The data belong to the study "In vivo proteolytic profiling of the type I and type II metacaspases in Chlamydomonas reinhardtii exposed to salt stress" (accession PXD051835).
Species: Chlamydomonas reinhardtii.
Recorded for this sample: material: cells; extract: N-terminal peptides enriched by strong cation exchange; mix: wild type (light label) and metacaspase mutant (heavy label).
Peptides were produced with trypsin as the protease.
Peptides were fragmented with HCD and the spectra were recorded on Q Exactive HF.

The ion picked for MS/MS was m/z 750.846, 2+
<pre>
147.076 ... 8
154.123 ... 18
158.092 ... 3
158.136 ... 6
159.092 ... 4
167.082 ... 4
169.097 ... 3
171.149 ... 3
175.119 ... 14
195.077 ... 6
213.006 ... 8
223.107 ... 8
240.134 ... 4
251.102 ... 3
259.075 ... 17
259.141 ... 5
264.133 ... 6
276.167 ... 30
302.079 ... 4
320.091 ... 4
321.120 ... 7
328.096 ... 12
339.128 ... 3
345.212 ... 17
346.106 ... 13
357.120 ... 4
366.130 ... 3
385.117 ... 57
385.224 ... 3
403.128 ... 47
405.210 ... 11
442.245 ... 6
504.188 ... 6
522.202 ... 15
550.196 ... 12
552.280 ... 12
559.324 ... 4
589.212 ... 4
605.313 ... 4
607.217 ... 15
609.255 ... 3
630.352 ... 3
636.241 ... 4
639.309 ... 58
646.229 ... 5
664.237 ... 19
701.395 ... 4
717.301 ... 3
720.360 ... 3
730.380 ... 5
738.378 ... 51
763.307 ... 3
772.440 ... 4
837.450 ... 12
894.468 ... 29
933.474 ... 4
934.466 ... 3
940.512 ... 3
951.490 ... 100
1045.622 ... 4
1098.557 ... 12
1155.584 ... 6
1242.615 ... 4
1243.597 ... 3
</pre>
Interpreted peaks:
951.490: y9+
639.309: y5+
385.117: b4-H2O+
738.378: y6+
403.128: b4+
276.167: y2+
894.468: y8+
664.237: b7+
259.075: b2+
522.202: a5+
607.217: b6+
175.119: y1+
346.106: b3+
552.280: y4+
837.450: y7+
1098.557: y10+
550.196: b5+
328.096: b3-H2O+
405.210: y3+
1155.584: y11+
195.077: b2-CH4SO+
646.229: b7-H2O+
259.141: y2-NH3+
589.212: b6-H2O+
933.474: y9-H2O+
636.241: a7+
1242.615: y12+
763.307: b8+
339.128: b4-CH4SO+
934.466: y9-NH3+
158.092: y1-NH3+
Plausible peptides: {"[Gln->pyro-Glu]-QM[Oxidation]SGFGGVVSFETR": "99%"}
Mods: cyclisation to pyroglutamate on the N-terminus and oxidation on M2
Theoretical neutral mass: 1499.6715 Da
Explained intensity: 77%
Bonds covered: 12 of 13
Residues whose order the peaks leave open: Q1-M2